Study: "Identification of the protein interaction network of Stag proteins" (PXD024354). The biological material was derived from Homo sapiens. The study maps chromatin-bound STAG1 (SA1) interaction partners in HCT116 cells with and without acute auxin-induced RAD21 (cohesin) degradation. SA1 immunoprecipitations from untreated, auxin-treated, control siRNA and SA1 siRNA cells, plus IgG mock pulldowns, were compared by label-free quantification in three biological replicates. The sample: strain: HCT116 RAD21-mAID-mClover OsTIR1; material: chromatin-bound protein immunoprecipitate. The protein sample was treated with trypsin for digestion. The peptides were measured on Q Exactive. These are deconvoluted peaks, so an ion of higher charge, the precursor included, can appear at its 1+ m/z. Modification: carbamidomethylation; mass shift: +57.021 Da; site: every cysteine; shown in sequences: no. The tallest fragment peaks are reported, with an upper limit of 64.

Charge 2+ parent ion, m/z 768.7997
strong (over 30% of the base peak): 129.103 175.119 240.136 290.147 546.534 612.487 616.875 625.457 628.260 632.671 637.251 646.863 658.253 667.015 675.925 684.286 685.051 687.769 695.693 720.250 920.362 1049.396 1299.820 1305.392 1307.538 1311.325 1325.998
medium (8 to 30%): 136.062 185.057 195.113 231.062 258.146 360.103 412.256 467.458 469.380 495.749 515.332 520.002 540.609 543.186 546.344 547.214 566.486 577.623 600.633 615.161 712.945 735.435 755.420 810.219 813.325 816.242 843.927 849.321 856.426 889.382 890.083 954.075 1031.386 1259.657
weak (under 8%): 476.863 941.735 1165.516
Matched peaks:
y1 +R 175.119
y2 +D 290.147
y7 849.321
y8 +A 920.362
y9 +E 1049.396
b2 +DD 231.062
b3 +E 360.103
y9-H2O 1031.386
Assignment: DDEKEAEEGEDDR [high]
Formula: C58H89N17O32 | Theoretical neutral mass: 1535.5860 Da | Backbone bonds with an ion: 7 of 12 | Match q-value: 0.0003 | Measured neutral mass: 1535.585 Da | Order not fixed by the main ion series: E7-D11